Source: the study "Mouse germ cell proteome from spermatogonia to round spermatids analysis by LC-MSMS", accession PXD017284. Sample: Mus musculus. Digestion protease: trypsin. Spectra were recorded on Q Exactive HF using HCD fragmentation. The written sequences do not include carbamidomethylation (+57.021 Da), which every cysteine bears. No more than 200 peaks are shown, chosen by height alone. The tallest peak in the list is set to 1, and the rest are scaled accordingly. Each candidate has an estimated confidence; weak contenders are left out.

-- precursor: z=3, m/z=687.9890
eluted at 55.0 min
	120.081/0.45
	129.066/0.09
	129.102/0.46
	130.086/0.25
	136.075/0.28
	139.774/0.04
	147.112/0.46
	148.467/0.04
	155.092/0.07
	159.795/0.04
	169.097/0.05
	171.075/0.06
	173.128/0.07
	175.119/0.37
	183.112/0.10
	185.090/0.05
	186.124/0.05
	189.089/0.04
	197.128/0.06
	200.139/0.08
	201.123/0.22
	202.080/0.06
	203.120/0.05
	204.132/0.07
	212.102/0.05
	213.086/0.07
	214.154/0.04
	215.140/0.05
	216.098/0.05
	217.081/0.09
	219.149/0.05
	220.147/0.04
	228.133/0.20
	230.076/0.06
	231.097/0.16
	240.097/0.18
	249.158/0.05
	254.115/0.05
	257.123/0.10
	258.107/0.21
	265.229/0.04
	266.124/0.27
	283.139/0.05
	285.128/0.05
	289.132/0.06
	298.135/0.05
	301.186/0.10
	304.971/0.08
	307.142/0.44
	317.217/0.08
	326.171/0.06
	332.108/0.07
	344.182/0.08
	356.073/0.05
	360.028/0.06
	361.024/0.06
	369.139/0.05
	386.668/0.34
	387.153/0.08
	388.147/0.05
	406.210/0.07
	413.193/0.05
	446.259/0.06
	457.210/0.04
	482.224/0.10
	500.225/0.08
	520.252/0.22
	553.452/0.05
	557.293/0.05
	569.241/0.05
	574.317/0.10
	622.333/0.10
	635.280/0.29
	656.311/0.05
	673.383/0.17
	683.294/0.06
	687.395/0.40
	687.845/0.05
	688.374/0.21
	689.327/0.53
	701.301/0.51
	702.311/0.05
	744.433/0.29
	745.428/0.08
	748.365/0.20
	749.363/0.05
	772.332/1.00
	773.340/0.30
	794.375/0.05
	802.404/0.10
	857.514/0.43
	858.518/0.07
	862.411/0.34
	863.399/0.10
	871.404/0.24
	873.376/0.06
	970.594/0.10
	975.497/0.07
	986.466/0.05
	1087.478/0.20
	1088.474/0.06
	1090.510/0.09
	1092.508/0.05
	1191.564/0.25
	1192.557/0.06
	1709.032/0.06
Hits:
#1 HQFSSNAVTDINLDNVCK [99%]
PTMs: only the fixed ones; Molecular formula: C86H136N26O31S; Theoretical neutral mass: 2060.9586 Da; Precursor error: -6.5 ppm; Share of listed intensity explained: 53%; Backbone bonds with an ion: 15 of 17; Taxon: Mus musculus; Precursor neutral mass: 2060.945 Da; Residues the ladder does not order: H1-Q2, S5-N6
Peak labels: 147.112 y1+ | 307.142 y2+ | 406.210 y3+ | 520.252 y4+ | 635.280 y5+ | 748.365 y6+ | 862.411 y7+ | 975.497 y8+ | 1090.510 y9+ | 1191.564 y10+ | 266.124 b2+ | 413.193 b3+ | 500.225 b4+ | 701.301 b6+ | 772.332 b7+ | 386.668 b7++ | 871.404 b8+ | 1087.478 b10+ | 129.102 y1-H2O+ | 130.086 y1-NH3+ | 289.132 y2-H2O+ | 569.241 b5-H2O+ | 285.128 b5-H2O++ | 683.294 b6-H2O+ | 173.128 int. VT-CO | 183.112 int. VT-H2O | 200.139 int. IN-CO | 201.123 int. VT | 202.080 int. SN | 217.081 int. TD | 228.133 int. IN | 230.076 int. DN | 120.081 imm. F | 749.363 y6+ 13C | 773.340 b7+ 13C | 1088.474 b10+ 13C